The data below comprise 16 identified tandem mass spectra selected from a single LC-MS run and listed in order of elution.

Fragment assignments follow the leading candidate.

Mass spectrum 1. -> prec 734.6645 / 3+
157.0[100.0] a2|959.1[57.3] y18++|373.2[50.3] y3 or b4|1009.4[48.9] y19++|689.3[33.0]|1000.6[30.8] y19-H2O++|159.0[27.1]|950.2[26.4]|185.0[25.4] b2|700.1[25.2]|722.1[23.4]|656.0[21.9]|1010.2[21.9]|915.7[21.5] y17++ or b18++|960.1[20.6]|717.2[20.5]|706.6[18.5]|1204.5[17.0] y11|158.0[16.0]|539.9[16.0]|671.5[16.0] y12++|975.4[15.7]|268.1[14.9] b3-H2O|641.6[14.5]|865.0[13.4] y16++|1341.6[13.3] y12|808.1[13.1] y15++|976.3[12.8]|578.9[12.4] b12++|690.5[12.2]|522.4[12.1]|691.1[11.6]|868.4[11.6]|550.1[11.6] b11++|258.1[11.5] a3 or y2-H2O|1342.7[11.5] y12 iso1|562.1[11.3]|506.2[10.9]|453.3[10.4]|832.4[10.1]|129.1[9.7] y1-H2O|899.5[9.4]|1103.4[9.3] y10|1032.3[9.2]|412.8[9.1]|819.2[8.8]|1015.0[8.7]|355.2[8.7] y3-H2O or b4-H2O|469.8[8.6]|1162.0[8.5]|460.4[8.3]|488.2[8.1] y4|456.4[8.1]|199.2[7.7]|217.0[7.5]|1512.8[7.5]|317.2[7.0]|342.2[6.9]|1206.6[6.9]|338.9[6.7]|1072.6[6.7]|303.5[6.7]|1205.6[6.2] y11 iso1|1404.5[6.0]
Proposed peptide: SPTSTNSSVHTGSDVEQDPEK [confident]
Calculated mass: 2200.9720 Da | Error: -0.2 ppm | Matched intensity: 48%

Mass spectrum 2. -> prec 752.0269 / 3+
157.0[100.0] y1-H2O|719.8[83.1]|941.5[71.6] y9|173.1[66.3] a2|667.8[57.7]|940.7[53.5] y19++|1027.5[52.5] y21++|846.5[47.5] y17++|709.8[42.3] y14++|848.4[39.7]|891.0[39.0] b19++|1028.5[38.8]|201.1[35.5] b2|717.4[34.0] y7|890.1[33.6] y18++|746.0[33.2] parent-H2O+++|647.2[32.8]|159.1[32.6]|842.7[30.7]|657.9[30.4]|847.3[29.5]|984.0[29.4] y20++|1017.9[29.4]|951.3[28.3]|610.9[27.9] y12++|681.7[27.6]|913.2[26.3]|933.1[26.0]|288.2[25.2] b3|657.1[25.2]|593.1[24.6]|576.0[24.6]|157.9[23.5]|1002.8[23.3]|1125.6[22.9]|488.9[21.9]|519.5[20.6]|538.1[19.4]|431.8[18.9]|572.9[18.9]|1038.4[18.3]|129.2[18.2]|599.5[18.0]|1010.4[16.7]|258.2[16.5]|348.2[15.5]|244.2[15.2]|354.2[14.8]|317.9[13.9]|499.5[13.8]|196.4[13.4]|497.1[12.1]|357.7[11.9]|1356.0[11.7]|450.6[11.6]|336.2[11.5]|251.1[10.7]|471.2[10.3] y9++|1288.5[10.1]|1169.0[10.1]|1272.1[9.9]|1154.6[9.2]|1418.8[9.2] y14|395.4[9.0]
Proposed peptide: SLSSTSSSVPTHAAHSGDATTPR [confident]
Calculated mass: 2253.0622 Da | Error: -1.5 ppm | Matched intensity: 40%

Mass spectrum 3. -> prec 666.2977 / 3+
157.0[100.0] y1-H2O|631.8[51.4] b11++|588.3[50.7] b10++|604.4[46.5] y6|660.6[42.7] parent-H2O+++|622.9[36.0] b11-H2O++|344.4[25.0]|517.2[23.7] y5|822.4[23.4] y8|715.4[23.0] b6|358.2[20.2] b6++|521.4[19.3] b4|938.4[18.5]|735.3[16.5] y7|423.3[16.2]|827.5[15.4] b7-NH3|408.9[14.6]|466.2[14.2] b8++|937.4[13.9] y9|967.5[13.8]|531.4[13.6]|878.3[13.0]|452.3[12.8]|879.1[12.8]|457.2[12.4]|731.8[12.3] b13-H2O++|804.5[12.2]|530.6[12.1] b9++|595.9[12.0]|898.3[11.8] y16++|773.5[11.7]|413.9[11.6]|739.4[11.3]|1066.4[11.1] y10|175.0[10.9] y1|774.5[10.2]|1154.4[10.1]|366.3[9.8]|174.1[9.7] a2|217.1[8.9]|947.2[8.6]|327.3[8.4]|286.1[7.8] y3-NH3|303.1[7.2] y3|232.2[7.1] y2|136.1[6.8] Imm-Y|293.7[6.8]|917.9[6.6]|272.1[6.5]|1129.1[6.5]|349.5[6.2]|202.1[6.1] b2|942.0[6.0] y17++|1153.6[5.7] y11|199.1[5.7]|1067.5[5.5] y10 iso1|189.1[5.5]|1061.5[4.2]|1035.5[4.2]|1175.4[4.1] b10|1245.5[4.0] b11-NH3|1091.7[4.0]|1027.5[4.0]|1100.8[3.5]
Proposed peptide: NSYRGHESEDSMSTLAGR [confident]
Calculated mass: 1995.8705 Da | Error: +0.4 ppm | Matched intensity: 65%

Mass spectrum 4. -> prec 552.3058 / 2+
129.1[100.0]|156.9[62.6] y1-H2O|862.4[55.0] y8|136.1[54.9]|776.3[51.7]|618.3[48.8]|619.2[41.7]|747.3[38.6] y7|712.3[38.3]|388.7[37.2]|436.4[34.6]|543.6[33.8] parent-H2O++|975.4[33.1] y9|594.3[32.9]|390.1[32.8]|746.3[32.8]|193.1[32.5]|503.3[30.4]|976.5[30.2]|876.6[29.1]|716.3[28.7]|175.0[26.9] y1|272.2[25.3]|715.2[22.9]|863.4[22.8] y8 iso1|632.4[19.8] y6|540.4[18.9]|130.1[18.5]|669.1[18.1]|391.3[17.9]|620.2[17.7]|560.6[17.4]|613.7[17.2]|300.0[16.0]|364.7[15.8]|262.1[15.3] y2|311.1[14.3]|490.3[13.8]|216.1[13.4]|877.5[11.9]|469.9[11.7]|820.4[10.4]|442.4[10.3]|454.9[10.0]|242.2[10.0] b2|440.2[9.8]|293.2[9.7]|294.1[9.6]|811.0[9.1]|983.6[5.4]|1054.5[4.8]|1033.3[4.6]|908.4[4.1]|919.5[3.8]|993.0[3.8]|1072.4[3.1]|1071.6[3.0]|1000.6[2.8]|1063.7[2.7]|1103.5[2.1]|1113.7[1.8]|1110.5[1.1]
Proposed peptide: KLDDVSLASR [fairly confident]
Calculated mass: 1102.5982 Da | Error: -1.1 ppm | Matched intensity: 23%

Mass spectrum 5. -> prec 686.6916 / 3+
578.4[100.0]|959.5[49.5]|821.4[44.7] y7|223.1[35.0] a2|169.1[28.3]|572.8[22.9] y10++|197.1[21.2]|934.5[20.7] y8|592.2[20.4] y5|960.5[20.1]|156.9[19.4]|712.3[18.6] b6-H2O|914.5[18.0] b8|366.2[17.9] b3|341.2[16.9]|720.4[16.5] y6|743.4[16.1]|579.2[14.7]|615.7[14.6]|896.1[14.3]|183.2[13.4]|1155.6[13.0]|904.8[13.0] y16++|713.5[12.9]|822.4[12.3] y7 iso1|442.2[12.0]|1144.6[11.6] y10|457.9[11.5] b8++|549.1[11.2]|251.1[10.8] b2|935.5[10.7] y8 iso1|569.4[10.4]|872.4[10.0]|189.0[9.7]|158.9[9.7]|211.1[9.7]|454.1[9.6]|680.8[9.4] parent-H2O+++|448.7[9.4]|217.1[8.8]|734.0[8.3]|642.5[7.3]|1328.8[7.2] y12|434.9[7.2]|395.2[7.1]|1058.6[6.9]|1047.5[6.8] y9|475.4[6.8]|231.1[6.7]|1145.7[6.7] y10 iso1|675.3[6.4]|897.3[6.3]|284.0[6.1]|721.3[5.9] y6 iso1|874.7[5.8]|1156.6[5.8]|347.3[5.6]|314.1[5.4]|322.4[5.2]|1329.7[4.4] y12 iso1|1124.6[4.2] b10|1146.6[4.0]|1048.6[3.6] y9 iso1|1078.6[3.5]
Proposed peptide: SYDVKHPSPLLTQTQTSR [confident]
Calculated mass: 2057.0542 Da | Error: -0.6 ppm | Matched intensity: 37%

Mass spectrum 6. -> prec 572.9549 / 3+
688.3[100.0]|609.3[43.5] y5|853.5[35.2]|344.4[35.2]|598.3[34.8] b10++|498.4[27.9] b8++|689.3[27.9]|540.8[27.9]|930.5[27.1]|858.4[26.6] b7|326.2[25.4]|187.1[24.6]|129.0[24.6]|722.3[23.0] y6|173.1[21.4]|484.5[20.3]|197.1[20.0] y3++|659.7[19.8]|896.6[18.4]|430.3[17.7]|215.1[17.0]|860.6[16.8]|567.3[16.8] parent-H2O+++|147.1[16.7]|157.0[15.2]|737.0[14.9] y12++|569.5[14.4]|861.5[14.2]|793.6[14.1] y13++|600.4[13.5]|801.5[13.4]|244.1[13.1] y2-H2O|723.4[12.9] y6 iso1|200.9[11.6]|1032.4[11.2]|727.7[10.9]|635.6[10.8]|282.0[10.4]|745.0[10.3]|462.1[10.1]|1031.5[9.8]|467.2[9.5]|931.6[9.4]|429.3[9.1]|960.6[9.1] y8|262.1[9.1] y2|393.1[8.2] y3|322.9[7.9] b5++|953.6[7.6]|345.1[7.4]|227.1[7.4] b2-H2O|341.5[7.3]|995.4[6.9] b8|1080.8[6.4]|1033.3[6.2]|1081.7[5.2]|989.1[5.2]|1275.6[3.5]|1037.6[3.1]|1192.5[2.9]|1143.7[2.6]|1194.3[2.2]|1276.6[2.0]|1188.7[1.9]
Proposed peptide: MLNRELTHLSEMSR [confident]
Calculated mass: 1715.8447 Da | Error: -1.1 ppm | Matched intensity: 29%

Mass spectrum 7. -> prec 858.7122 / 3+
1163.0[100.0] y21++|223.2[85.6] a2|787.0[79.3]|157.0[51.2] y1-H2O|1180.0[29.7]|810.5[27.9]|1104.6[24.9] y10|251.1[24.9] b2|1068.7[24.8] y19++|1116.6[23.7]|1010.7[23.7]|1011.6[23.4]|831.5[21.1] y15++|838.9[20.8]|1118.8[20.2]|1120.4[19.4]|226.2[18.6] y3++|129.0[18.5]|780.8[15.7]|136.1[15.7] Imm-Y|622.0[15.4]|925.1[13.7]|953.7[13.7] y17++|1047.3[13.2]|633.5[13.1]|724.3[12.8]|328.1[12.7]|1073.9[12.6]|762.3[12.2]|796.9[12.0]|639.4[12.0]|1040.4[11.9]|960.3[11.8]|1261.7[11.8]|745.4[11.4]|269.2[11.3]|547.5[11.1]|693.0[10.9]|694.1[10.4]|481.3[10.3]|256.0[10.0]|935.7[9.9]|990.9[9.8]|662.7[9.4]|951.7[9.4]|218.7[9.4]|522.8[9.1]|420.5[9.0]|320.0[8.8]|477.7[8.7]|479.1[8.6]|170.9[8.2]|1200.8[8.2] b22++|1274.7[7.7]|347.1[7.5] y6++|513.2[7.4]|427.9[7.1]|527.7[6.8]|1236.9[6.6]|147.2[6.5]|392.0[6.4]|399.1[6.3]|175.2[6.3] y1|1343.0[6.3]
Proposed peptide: SYSTDDEDDSLQNPGKEGGQLYR [fairly confident]
Calculated mass: 2573.1154 Da | Error: -0.2 ppm | Matched intensity: 36%

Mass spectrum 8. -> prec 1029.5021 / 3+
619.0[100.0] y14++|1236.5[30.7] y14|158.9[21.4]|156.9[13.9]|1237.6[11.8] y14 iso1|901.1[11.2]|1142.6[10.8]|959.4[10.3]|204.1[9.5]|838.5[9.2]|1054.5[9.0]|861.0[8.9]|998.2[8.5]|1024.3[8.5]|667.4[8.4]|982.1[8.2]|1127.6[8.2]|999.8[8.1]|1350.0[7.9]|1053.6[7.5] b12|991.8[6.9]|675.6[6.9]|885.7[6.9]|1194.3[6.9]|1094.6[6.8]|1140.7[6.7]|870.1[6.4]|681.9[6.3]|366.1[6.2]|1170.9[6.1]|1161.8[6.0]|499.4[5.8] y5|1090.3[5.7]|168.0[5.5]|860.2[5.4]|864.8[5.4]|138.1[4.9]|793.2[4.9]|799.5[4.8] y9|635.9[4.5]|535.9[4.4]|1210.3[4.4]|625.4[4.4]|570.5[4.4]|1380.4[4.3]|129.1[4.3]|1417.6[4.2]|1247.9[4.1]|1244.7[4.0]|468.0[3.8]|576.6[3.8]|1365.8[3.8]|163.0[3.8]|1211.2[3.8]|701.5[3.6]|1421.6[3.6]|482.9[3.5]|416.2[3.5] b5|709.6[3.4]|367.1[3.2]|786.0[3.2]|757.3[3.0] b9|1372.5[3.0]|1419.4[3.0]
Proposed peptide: EAAGSGAGRQPAPAEENGSLPPGDAAASAPLGGR [fairly confident]
Calculated mass: 3085.4813 Da | Error: +1.0 ppm | Matched intensity: 32%

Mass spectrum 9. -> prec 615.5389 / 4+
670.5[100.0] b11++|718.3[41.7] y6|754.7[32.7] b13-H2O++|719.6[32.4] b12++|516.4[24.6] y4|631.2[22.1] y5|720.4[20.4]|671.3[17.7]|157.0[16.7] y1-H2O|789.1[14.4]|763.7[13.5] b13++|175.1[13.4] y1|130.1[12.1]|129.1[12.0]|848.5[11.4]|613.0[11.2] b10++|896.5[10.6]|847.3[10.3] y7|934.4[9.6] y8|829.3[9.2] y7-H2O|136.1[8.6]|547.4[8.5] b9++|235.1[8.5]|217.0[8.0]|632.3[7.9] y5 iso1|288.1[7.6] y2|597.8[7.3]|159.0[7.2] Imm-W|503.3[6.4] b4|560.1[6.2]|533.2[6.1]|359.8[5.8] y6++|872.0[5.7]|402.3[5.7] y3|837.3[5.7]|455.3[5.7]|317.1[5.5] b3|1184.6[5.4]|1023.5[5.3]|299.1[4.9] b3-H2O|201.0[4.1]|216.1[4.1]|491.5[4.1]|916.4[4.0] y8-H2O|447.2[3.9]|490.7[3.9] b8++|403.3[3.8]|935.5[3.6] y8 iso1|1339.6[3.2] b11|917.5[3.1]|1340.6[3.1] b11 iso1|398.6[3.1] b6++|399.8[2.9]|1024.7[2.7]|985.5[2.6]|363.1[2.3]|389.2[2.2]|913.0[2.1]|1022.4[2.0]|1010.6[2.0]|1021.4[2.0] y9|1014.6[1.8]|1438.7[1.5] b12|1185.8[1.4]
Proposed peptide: STQWHRPSLMDVSSESDNNIR [confident]
Calculated mass: 2458.1295 Da | Error: -1.2 ppm | Matched intensity: 66%

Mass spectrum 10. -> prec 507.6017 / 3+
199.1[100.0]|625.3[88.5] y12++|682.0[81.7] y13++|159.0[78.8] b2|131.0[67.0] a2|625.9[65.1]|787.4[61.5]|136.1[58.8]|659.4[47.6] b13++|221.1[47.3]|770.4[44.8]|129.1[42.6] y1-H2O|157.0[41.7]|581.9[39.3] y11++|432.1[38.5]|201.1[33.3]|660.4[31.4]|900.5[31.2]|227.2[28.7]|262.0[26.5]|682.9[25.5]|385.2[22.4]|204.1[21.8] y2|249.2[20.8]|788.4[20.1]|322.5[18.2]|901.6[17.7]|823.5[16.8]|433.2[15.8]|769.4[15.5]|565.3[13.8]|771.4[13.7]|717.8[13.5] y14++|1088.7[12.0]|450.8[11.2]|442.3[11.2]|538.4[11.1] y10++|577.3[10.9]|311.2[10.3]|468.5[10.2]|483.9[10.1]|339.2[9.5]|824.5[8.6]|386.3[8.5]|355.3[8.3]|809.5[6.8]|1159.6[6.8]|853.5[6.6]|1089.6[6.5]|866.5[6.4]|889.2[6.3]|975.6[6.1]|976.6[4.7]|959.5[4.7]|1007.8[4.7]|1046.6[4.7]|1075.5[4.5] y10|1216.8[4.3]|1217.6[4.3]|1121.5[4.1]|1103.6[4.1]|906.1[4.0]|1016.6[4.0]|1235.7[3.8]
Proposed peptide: SALSSSLRDLSEAGK [fairly confident]
Calculated mass: 1519.7842 Da | Error: -0.6 ppm | Matched intensity: 33%

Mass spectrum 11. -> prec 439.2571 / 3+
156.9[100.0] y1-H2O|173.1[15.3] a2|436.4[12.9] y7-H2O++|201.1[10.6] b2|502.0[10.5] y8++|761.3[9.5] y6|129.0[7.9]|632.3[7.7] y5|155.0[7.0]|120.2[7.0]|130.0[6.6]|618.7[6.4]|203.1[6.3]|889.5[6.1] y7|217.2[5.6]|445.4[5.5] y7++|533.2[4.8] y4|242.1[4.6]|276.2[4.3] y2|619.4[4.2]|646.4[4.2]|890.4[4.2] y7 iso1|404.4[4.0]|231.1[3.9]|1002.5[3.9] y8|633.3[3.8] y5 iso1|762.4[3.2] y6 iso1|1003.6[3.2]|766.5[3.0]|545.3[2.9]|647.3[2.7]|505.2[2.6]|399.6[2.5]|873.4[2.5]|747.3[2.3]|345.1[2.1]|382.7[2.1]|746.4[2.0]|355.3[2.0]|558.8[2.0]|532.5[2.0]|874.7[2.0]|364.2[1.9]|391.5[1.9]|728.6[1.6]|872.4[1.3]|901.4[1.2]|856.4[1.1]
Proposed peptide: LSLLQEVEKTR [confident]
Calculated mass: 1314.7507 Da | Error: -0.9 ppm | Matched intensity: 64%

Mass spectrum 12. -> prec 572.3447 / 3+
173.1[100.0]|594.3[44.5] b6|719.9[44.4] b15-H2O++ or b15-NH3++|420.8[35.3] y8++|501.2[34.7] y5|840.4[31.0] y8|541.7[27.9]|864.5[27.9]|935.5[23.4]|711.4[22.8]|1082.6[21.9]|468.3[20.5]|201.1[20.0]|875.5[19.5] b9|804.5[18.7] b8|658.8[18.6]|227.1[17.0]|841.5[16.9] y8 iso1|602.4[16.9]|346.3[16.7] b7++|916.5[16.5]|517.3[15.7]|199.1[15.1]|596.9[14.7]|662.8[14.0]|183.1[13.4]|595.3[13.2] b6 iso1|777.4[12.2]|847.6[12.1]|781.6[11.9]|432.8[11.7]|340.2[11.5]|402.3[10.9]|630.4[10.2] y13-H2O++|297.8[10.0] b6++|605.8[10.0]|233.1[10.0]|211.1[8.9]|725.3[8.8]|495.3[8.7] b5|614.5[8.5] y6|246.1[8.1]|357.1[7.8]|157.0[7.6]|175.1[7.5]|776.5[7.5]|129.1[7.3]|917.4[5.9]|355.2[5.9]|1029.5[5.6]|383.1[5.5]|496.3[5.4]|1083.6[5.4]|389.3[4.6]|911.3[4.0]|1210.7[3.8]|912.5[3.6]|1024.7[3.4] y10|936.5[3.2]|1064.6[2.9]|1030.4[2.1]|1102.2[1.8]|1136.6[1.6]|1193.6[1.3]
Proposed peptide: RPAIGVPLAPEIPGSLK [fairly confident]
Calculated mass: 1714.0141 Da | Error: -1.1 ppm | Matched intensity: 34%

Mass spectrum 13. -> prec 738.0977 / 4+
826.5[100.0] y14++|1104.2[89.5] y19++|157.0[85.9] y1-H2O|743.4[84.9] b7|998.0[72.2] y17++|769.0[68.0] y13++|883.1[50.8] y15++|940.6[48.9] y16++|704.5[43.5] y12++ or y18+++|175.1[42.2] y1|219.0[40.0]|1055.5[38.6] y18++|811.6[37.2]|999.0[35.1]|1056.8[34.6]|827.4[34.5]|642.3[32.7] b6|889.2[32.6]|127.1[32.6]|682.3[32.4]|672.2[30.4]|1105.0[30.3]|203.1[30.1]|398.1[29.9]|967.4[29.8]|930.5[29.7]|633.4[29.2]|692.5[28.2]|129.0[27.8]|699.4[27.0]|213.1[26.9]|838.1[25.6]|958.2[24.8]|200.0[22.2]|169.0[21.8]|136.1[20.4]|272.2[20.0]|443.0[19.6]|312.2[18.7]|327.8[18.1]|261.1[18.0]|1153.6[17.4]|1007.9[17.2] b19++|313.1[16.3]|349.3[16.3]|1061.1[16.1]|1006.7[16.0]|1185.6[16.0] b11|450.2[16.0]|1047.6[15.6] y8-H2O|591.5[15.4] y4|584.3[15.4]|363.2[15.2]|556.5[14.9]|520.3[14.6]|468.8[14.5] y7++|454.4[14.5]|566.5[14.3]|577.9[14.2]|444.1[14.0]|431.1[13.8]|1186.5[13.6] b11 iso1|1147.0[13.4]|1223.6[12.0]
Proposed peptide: TDRTPATPDDDLDESLAAEESELRFR [fairly confident]
Calculated mass: 2948.3636 Da | Error: -0.6 ppm | Matched intensity: 44%

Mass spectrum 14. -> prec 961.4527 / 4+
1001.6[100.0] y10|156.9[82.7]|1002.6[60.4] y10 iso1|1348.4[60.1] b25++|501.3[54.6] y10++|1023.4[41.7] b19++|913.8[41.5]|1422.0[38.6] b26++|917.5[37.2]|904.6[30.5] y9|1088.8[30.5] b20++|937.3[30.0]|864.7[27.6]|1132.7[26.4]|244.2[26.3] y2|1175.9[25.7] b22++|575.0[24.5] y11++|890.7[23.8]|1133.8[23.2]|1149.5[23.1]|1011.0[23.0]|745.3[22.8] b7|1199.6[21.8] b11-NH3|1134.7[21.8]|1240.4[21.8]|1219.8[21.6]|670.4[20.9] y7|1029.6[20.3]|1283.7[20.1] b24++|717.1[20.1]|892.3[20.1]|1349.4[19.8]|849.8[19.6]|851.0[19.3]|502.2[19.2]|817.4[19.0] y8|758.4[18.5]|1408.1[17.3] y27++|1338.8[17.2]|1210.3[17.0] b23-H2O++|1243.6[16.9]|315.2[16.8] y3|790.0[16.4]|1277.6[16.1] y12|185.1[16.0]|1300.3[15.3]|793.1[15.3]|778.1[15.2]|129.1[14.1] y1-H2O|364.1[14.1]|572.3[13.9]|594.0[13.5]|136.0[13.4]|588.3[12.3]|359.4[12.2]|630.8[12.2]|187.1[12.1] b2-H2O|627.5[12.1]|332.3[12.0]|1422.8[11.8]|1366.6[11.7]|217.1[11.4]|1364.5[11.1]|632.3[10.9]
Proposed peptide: GFVVRDAPWTSNSSEKAPDMSSSEEFPSFGAQVAPK [fairly confident]
Calculated mass: 3841.7894 Da | Error: -2.0 ppm | Matched intensity: 45%

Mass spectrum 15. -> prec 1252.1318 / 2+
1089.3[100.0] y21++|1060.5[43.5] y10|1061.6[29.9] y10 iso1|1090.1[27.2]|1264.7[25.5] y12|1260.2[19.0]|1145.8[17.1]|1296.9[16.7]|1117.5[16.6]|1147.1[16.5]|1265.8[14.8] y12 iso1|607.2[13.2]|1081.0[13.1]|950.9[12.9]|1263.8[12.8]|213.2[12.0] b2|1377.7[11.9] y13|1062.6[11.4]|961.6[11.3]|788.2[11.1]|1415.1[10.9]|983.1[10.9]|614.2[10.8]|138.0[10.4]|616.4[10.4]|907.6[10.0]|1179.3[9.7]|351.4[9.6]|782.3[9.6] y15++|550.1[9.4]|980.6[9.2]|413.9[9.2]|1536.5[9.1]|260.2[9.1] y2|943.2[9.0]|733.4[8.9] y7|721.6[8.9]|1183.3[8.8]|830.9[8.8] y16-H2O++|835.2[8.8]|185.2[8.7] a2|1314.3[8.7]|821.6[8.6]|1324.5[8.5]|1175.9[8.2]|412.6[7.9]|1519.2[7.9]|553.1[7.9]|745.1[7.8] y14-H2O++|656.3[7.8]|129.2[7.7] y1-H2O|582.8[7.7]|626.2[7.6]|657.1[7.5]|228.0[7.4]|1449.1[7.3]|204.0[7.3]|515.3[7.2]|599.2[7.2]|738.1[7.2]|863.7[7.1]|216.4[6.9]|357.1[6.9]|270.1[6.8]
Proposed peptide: VINPGEQSDGELGFPETSSSLVLK [fairly confident]
Calculated mass: 2502.2490 Da | Error: +0.0 ppm | Matched intensity: 37%

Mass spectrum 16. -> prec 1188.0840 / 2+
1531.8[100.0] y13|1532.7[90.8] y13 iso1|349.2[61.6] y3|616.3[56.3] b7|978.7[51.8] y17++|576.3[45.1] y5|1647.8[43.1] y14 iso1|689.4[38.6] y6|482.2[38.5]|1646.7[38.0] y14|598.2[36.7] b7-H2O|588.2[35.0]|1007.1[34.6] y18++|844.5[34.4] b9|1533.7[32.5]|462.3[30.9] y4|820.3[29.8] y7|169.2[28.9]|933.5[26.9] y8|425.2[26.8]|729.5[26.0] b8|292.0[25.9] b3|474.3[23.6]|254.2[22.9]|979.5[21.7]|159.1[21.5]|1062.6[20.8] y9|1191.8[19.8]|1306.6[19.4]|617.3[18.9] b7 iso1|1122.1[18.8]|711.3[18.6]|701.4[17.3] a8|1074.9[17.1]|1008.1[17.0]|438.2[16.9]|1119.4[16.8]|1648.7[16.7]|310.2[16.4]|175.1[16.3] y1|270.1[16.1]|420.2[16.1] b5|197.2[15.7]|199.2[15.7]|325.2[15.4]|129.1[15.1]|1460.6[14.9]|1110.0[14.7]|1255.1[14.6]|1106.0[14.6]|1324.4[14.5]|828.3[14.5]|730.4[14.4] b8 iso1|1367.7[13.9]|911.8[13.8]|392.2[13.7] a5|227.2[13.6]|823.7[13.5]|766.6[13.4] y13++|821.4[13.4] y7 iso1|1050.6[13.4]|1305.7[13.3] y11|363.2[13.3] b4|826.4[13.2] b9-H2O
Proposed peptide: SGFAGPVIDPENEELMLNISSR [confident]
Calculated mass: 2374.1475 Da | Error: +2.5 ppm | Matched intensity: 59%

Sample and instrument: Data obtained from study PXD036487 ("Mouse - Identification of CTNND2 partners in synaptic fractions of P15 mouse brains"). The material is from Mus musculus. Recorded for this sample: strain: Swiss; material: brain synaptic membrane fraction; time: postnatal day 15. Digest: trypsin. The mass spectrometer used was Orbitrap Fusion, with HCD as the fragmentation method. Fragment masses are of low resolution, good to about 0.5 m/z.